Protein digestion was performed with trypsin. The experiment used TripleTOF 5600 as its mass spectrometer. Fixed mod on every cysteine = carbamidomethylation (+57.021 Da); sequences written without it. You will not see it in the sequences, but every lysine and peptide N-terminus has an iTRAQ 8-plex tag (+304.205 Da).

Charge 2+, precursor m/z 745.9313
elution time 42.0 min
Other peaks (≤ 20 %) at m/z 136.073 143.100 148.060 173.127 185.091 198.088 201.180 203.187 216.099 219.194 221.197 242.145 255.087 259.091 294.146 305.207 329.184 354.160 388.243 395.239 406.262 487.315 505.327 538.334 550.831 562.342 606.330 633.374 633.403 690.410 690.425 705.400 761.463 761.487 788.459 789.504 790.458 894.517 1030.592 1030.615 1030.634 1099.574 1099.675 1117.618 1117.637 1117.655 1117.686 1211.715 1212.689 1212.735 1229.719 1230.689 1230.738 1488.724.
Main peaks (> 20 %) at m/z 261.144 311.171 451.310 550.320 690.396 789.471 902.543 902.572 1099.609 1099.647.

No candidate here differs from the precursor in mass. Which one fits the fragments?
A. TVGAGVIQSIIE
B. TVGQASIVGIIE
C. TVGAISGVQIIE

A - TVGAGVIQSIIE.

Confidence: 0.99
Fragment annotation: y1 +E = 148.060, y2 +I = 261.144, b1 +T = 406.262, b2 +V = 505.327, b3 +G = 562.342, b5 +AG = 690.410, b6 +V = 789.471, b7 +I = 902.572, b8 +Q = 1030.615, b9 +S = 1117.655, b10 +I = 1230.738, b2-H2O = 487.315, b9-H2O = 1099.647, b10-H2O = 1212.735, int(IQS-H2O) = 311.171, int(IQS) = 329.184